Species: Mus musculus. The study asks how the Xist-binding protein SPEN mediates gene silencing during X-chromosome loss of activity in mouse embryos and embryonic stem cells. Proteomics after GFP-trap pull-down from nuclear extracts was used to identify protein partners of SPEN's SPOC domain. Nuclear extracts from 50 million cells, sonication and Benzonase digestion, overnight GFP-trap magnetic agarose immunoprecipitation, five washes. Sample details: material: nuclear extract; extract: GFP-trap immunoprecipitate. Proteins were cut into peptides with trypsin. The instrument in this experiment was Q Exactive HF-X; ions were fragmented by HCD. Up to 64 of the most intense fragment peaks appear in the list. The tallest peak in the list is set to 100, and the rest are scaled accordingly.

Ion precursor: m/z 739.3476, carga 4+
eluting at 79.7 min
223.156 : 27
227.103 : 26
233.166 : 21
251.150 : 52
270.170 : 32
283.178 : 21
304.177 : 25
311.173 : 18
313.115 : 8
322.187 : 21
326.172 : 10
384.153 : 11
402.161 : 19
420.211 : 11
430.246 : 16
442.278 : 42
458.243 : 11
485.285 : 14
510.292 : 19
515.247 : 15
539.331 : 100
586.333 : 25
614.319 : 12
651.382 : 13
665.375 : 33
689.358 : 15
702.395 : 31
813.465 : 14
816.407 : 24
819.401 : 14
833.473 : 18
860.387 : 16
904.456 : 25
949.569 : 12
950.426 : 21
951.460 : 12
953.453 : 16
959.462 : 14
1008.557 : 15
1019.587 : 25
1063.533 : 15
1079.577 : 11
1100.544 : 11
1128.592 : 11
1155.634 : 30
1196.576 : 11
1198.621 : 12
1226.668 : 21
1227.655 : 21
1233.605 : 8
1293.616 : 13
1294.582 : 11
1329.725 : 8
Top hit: SGDAAIVDMVPGKPM[Oxidation]CVESFSDYPPLGR 0.85; or other 0.15
Monoisotopic mass: 2953.3660 Da
Precursor error: -1.6 ppm
Explained intensity: 33%
Bonds covered: 9 of 27
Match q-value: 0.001
Organism: Mus musculus
Stretches of unproven order: S1-A5, D8-M9, P11-F20, S21-D22, P25-R28
Assigned peaks: 442.278 y(4), 539.331 y(5), 270.170 y(5)++, 702.395 y(6), 904.456 y(8), 402.161 b(5), 515.247 b(6), 614.319 b(7), 860.387 b(9), 959.462 b(10), 313.115 b(4)-H2O, 384.153 b(5)-H2O, 283.178 internal PGK